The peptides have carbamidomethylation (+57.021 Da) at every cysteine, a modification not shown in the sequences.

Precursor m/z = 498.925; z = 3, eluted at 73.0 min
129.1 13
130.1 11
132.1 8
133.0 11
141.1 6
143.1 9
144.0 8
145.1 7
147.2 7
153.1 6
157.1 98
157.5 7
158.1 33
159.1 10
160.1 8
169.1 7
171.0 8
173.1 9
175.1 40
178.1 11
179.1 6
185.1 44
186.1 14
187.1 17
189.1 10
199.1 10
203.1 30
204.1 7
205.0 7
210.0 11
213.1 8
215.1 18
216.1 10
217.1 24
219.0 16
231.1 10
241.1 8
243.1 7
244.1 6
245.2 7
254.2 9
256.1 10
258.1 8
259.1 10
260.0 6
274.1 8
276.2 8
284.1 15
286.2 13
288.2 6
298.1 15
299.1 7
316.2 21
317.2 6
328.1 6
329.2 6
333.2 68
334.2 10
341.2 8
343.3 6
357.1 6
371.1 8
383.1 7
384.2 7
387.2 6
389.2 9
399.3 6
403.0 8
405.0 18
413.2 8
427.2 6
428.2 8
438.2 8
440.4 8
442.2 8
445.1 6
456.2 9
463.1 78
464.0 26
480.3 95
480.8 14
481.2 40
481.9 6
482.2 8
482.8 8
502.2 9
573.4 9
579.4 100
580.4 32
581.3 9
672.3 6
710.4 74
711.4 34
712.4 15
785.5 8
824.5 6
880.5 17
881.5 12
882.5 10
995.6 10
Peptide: AIVDTN[Deamidated]GIMVFGTR (fairly confident)
Modifications: deamidation on N6 | Monoisotopic mass: 1493.7548 Da | Cleavages seen: 12 of 13 | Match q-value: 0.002 | Measured neutral mass: 1493.753 Da | Stretches of unproven order: A1-I2
Identified fragments:
175.1,y1
276.2,y2
333.2,y3
480.3,y4
579.4,y5
710.4,y6
880.5,y8
995.6,y9
185.1,b2
284.1,b3
399.3,b4
672.3,b7
785.5,b8
316.2,y3-17
384.2,b8-18(2+)
256.1,a3
157.1,y1-18 or a2
580.4,y5 isotope
711.4,y6 isotope
881.5,y8 isotope

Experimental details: The proteins underwent trypsin digestion. Which fragmentation method? HCD. Fragment m/z values are accurate only to about 0.5.